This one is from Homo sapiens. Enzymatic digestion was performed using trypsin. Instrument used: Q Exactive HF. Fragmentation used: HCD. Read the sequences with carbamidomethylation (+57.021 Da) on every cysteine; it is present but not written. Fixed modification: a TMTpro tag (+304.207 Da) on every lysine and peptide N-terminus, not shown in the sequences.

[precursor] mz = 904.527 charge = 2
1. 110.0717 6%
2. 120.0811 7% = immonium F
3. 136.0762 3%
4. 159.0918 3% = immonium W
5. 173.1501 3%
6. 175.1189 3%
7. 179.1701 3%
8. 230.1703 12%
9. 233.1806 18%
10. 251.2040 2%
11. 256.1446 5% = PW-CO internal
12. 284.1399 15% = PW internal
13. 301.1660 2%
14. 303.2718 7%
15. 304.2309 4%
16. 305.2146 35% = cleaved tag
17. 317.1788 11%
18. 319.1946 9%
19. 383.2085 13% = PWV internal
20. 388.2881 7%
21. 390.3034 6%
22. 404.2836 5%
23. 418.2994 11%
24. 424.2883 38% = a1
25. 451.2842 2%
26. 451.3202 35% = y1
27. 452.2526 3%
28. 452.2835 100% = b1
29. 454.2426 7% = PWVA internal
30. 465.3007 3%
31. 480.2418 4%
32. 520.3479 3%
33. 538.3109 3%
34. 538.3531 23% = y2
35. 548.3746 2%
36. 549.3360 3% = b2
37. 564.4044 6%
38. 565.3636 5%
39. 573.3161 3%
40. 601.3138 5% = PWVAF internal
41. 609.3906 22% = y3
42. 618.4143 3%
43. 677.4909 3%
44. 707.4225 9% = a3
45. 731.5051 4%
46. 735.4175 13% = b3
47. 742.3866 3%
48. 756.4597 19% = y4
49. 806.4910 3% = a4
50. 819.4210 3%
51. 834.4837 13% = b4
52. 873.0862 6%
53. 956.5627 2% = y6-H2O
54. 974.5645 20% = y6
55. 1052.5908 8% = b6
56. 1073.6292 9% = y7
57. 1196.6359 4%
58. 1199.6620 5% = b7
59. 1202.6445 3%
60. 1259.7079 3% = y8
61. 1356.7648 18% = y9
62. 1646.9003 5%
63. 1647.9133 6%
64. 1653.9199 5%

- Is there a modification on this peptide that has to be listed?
  Modifications to report: none.

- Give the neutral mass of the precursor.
  Evaluating 2 × (m/z − 1.00728) gives 1807.039 Da.

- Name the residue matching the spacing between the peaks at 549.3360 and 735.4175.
  The separation is 186.0815, consistent with tryptophan (W) at residue mass 186.0793.

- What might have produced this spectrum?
  FPWVAFFASK (0.99)

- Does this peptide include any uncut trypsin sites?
  No.

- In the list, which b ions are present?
  b1, b2, b3, b4, b6 and b7.

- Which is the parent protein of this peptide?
  Histone-lysine N-methyltransferase SETDB1 (SETDB1, Q15047), residues 1244 to 1253.

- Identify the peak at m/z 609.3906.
  Identity of m/z 609.3906: y3 - the last 3 residues (ASK), charge 1+.